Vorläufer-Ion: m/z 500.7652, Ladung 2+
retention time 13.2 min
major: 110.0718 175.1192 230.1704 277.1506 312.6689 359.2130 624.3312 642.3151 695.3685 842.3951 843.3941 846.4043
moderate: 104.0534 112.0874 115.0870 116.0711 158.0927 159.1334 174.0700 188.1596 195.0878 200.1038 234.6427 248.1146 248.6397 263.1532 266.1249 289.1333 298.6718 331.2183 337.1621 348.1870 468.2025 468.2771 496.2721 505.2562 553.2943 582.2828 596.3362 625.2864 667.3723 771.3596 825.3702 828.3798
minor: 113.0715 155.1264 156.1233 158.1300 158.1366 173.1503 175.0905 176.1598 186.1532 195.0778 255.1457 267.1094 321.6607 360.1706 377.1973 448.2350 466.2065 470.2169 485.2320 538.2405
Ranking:
1. [TMT6plex]-EHGAAMR (prob. 0.99)
Modifications: a TMT 6/10/11-plex tag on the N-terminus
Molecular formula: C38[13C]4H70N13[15N]O12S
Mass error: +3.6 ppm
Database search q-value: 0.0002
Source protein: COX assembly mitochondrial protein 2 homolog (Cmc2, Q8K199)
Residues: 61-67
Residues whose order the peaks leave open: none
Peak annotations: 104.0534 Imm-M, 110.0718 Imm-H, 112.0874 Imm-R-NH3, 158.0927 y1-NH3, 175.1192 y1, 195.0878 int(HG), 200.1038 int(GAA), 230.1704 cleaved tag, 266.1249 int(HGA), 289.1333 y2-NH3, 312.6689 b4 2+, 321.6607 y6 2+, 331.2183 a1, 337.1621 int(HGAA), 348.1870 b5 2+, 359.2130 b1, 360.1706 y3-NH3, 377.1973 y3, 448.2350 y4, 468.2771 a2, 496.2721 b2, 505.2562 y5, 553.2943 b3, 596.3362 a4, 624.3312 b4, 625.2864 y6-NH3, 642.3151 y6, 667.3723 a5, 695.3685 b5

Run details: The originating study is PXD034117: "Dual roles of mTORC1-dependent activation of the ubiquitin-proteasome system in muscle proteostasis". Sample from Mus musculus. Proteomics of mouse muscle with chronic mTORC1 stimulation through muscle-specific Tsc1 deletion, with or without PKB/Akt stimulation, compared with controls. The study tests how mTORC1 drives ubiquitin-proteasome system stimulation and muscle atrophy. Sample conditions: material: skeletal muscle. Digestion: trypsin. Acquisition was done on Q Exactive HF.